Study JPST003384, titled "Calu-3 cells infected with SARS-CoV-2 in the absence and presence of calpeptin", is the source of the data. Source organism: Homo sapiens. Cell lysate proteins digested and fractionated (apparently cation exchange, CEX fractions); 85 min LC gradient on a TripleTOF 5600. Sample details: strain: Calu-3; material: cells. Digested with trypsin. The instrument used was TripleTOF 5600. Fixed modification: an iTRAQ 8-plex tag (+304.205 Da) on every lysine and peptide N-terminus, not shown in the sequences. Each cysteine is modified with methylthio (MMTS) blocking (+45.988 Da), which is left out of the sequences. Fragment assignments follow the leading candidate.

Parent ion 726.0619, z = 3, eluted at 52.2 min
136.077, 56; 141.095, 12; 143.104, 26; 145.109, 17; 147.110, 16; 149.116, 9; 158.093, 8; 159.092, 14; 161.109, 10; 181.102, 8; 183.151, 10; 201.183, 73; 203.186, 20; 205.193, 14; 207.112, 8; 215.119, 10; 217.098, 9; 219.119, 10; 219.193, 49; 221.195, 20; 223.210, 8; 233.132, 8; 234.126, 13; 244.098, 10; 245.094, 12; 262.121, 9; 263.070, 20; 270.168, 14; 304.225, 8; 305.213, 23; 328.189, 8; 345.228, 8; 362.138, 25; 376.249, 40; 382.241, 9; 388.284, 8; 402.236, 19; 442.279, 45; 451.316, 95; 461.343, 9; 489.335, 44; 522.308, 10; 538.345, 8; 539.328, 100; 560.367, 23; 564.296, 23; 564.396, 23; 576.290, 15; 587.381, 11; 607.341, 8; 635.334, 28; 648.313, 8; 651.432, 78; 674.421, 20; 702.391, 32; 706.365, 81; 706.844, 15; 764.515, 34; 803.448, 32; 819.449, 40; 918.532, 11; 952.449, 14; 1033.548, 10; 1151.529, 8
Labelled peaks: 451.316 [y1 +K], 564.396 [y2 +I], 651.432 [y3 +S], 764.515 [y4 +I], 376.249 [b1 +A], 489.335 [b2 +I], 560.367 [b3 +A], 674.421 [b4 +N], 803.448 [b5 +E], 952.449 [b6 +C], 1151.529 [b8 +QA], 461.343 [a2], 305.213 [cleaved tag]
Peptide call: AIANECQANFISIK (confident, 99%)
PTMs: only the fixed ones
Molecular formula: C81[13C]14H158N24[15N]2O27S2
Calculated mass: 2175.1642 Da
Intensity explained: 30%
Backbone bonds with an ion: 11 of 13
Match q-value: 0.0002
Organism: Homo sapiens
Measured neutral mass: 2175.164 Da
Order not fixed by the main ion series: Q7-A8, N9-F10